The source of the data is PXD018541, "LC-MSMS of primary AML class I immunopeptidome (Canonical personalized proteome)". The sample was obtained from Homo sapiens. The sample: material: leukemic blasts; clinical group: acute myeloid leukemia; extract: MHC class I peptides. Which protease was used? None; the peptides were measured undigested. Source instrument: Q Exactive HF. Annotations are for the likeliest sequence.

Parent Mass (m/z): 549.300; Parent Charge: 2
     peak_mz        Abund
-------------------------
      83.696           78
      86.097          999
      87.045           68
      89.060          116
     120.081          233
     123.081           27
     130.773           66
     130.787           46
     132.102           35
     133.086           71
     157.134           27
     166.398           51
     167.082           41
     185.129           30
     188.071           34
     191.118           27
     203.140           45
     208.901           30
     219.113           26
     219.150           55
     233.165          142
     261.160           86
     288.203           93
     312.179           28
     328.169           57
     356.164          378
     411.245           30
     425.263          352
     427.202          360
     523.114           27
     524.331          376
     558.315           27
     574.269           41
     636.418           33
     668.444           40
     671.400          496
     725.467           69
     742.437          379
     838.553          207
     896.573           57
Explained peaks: 86.097 (immonium L/I), 120.081 (immonium F), 132.102 (y1), 157.134 (internal LA-CO), 185.129 (internal LA), 191.118 (internal AF-CO), 219.113 (internal AF), 288.203 (y2), 328.169 (a3), 356.164 (b3), 425.263 (y3), 427.202 (b4), 524.331 (y4), 574.269 (b5), 671.400 (y5), 742.437 (y6)
Top candidate: [Gln->pyro-Glu]-QMLAFVHRL [near certain]
Modified residues: cyclisation to pyroglutamate on the N-terminus | Explained intensity: 73% | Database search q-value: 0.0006 | Organism: Homo sapiens | Measured neutral mass: 1096.585 Da